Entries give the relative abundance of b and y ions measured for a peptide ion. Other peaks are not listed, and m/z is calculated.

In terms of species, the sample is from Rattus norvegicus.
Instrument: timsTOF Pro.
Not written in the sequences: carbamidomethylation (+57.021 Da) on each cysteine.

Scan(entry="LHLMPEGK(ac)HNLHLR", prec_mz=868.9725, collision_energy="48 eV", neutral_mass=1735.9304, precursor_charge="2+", mz_values=[251.15, 288.20, 364.23, 425.26, 495.27, 538.35, 592.33, 652.39, 721.37, 778.39, 789.45, 948.50, 959.55, 1016.57, 1085.56, 1145.62, 1199.60, 1242.67, 1312.68, 1373.71, 1449.74, 1486.79], intensity_values=[70, 22, 100, 36, 74, 7, 14, 13, 10, 5, 27, 10, 18, 27, 13, 10, 12, 76, 10, 24, 2, 11], label=["b2", "y2", "b3", "y3", "b4", "y4", "b5", "y5", "b6", "b7", "y6", "b8", "y7", "y8", "b9", "y9", "b10", "y10", "b11", "y11", "b12", "y12"])

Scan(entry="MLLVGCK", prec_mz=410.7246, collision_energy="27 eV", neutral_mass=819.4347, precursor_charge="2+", mz_values=[245.13, 364.16, 463.23, 514.31, 576.32, 689.40], intensity_values=[50, 37, 67, 100, 57, 25], label=["b2", "y3", "y4", "b5", "y5", "y6"])

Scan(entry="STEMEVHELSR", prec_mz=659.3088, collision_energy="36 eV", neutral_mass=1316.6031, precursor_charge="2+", mz_values=[318.13, 375.24, 449.17, 504.28, 578.21, 641.34, 677.28, 740.40, 869.45, 943.38, 1000.49, 1129.53], intensity_values=[57, 100, 36, 19, 41, 61, 63, 8, 64, 23, 86, 37], label=["b3", "y3", "b4", "y4", "b5", "y5", "b6", "y6", "y7", "b8", "y8", "y9"])

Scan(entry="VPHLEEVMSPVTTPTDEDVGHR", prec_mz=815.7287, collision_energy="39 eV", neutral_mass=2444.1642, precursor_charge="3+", mz_values=[369.20, 468.27, 513.24, 560.28, 576.31, 609.81, 614.28, 705.36, 710.86, 712.34, 712.34, 804.43, 928.41, 1022.50, 1025.46, 1420.71], intensity_values=[45, 50, 9, 76, 76, 46, 41, 100, 45, 47, 8, 24, 62, 38, 50, 41], label=["y3", "y4", "y9²⁺", "b10²⁺", "b5", "b11²⁺", "y11²⁺", "b6", "b13²⁺", "y6", "y13²⁺", "b7", "y8", "b9", "y9", "b13"])

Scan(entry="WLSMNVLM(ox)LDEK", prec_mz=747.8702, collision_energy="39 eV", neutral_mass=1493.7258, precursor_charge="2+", mz_values=[276.16, 300.17, 387.20, 391.18, 504.27, 518.24, 632.29, 651.30, 731.35, 764.39, 844.44, 863.45, 977.50, 991.47, 1108.54, 1195.57, 1219.58, 1308.65], intensity_values=[42, 96, 26, 70, 100, 48, 31, 81, 35, 81, 29, 65, 35, 24, 45, 96, 26, 25], label=["y2", "b2", "b3", "y3", "y4", "b4", "b5", "y5", "b6", "y6", "b7", "y7", "y8", "b8", "y9", "y10", "b10", "y11"])

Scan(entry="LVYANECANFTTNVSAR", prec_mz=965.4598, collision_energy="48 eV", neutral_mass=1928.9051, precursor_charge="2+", mz_values=[213.16, 333.19, 376.22, 432.26, 447.26, 546.30, 561.30, 647.35, 690.35, 748.39, 850.38, 895.46, 921.41, 1009.51, 1080.54, 1240.57, 1283.57, 1483.66, 1554.70], intensity_values=[79, 35, 17, 32, 46, 100, 45, 50, 71, 70, 17, 15, 41, 28, 38, 29, 15, 29, 21], label=["b2", "y3", "b3", "y4", "b4", "y5", "b5", "y6", "b6", "y7", "b7", "y8", "b8", "y9", "y10", "y11", "b11", "y13", "y14"])

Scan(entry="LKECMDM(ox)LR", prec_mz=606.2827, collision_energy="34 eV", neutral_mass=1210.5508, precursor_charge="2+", mz_values=[371.23, 435.24, 550.27, 662.30, 681.31, 777.33, 841.34, 924.36, 970.38, 1098.47], intensity_values=[42, 42, 32, 72, 66, 51, 100, 67, 85, 42], label=["b3", "y3", "y4", "b5", "y5", "b6", "y6", "b7", "y7", "y8"])

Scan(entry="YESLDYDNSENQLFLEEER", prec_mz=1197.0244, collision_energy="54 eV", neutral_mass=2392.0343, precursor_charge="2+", mz_values=[293.11, 380.15, 433.20, 562.25, 608.26, 675.33, 771.32, 822.40, 886.35, 935.48, 1063.54, 1087.42, 1177.58, 1330.51, 1393.66, 1507.70, 1622.73], intensity_values=[86, 90, 100, 58, 87, 45, 23, 51, 79, 80, 60, 56, 15, 13, 11, 11, 29], label=["b2", "b3", "y3", "y4", "b5", "y5", "b6", "y6", "b7", "y7", "y8", "b9", "y9", "b11", "y11", "y12", "y13"])

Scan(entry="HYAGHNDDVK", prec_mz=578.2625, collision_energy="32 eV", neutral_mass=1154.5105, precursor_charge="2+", mz_values=[301.13, 429.19, 590.28, 680.29, 784.36, 855.40, 910.34, 1009.41, 1018.46], intensity_values=[75, 100, 30, 57, 45, 33, 61, 19, 20], label=["b2", "b4", "y5", "b6", "y7", "y8", "b8", "b9", "y9"])

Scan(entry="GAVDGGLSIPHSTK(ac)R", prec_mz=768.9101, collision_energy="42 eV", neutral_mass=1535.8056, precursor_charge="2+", mz_values=[228.13, 533.30, 570.29, 657.32, 670.36, 767.42, 770.40, 880.50, 967.53, 1004.52, 1080.62, 1137.64, 1192.60, 1194.66, 1309.69], intensity_values=[100, 58, 22, 17, 50, 52, 45, 54, 9, 14, 43, 34, 35, 8, 67], label=["b3", "y4", "b7", "b8", "y5", "y6", "b9", "y7", "y8", "b11", "y9", "y10", "b13", "y11", "y12"])

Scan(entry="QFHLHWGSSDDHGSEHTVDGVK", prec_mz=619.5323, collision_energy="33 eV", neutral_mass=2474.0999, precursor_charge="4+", mz_values=[303.20, 378.21, 413.19, 418.23, 486.24, 514.75, 517.30, 526.28, 583.28, 598.27, 618.35, 640.80, 655.78, 663.34, 698.31, 724.31, 741.83, 755.40, 785.34, 813.85, 860.86, 884.45, 906.89, 975.42, 1028.50, 1165.56], intensity_values=[55, 65, 68, 54, 71, 58, 55, 47, 62, 56, 44, 63, 86, 78, 56, 100, 65, 65, 47, 83, 43, 61, 47, 37, 24, 20], label=["y3", "y7²⁺", "b3", "y4", "y9²⁺", "y10²⁺", "y5", "b4", "y11²⁺", "b10²⁺", "y6", "y12²⁺", "b11²⁺", "b5", "y13²⁺", "b12²⁺", "y14²⁺", "y7", "y15²⁺", "y16²⁺", "b15²⁺", "y8", "y17²⁺", "y18²⁺", "y10", "y11"])